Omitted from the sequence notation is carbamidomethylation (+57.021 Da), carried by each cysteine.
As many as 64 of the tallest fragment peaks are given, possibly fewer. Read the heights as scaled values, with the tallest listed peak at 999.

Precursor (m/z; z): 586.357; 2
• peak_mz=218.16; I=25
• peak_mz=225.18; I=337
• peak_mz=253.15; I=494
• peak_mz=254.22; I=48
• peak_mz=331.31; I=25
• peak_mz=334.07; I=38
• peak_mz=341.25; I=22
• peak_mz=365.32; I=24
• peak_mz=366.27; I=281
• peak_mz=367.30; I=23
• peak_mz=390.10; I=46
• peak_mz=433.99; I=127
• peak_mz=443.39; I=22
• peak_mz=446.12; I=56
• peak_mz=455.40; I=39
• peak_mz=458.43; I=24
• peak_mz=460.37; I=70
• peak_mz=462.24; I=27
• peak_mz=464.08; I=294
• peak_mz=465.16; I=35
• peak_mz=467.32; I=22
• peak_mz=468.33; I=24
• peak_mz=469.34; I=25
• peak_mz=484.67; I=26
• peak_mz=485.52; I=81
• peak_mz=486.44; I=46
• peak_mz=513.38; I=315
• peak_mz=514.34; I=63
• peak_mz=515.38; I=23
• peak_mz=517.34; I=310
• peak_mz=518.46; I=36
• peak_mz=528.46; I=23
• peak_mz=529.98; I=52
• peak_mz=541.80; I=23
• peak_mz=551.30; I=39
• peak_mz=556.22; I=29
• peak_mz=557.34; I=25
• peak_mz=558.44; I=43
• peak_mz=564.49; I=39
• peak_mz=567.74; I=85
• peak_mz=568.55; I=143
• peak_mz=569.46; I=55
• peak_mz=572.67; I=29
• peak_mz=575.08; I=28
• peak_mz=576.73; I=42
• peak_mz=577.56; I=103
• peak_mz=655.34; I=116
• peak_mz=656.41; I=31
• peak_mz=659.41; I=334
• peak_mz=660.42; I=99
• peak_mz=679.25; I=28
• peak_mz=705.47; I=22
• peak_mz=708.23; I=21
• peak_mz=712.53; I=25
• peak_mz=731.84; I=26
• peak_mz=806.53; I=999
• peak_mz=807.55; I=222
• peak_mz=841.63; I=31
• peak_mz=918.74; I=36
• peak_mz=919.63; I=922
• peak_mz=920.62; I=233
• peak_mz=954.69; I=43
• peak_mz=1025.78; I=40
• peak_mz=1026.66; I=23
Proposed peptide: (+26)-LLIFAAGELAK
How sure: likely
Runners-up: none found
Annotation:
218.16	y2
331.31	y3
517.34	y5
659.41	y7
806.53	y8
919.63	y9
253.15	b2
366.27	b3
513.38	b4
655.34	b6
712.53	b7
841.63	b8
954.69	b9
1025.78	b10
225.18	a2
485.52	a4
577.56	precursor-H2O²⁺
367.30	b3 isotope
514.34	b4 isotope
518.46	y5 isotope
656.41	b6 isotope
660.42	y7 isotope
807.55	y8 isotope
920.62	y9 isotope
1026.66	b10 isotope

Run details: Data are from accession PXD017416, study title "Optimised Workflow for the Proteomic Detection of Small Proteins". Organism(s): Bacillus subtilis subsp. subtilis str. 168. Conditions of this sample: strain: 168 trp+; material: cells (intracellular proteins); extract: Lys-C digest; method: LTQ Orbitrap Elite, CID. The experiment used CID for fragmentation. The fragment scans are low resolution (about ±0.5 m/z).